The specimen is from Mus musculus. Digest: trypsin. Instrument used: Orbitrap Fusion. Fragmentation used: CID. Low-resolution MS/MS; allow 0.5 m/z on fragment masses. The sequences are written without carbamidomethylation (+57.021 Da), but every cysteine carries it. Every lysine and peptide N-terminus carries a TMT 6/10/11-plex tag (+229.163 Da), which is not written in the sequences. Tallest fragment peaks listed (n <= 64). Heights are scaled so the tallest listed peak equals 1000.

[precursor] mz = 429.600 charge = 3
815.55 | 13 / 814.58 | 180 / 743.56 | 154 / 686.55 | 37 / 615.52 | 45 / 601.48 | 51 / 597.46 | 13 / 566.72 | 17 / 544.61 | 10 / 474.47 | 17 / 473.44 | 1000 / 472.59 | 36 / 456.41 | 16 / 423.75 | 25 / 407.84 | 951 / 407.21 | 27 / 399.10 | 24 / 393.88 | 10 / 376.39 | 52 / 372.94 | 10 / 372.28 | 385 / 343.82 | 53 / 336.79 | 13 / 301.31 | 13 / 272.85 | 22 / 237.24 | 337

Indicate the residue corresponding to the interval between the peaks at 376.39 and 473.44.
The gap amounts to 97.05; the matching residue is proline (P) at residue mass 97.05.

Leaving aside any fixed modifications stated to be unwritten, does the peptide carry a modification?
No reportable modification.

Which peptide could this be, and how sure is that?
#1 NASLAGAPK 0.99

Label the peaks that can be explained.
m/z 237.24: y2++
m/z 272.85: y3++
m/z 343.82: b5++
m/z 372.28: b6++
m/z 376.39: y1
m/z 407.84: b7++
m/z 423.75: precursor-H2O+++
m/z 472.59: y8++
m/z 473.44: y2
m/z 601.48: y4
m/z 615.52: b4
m/z 686.55: b5
m/z 743.56: b6
m/z 814.58: b7
m/z 815.55: b7 isotope

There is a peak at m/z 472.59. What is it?
m/z 472.59 is y8++: the last 8 residues (ASLAGAPK), charge 2+.

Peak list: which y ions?
y1, y2, y3, y4 and y8.

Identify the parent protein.
[Pyruvate dehydrogenase (acetyl-transferring)] kinase isozyme 2, mitochondrial (Pdk2, Q9JK42), residues 10 to 18.

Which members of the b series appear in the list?
b4, b5, b6 and b7.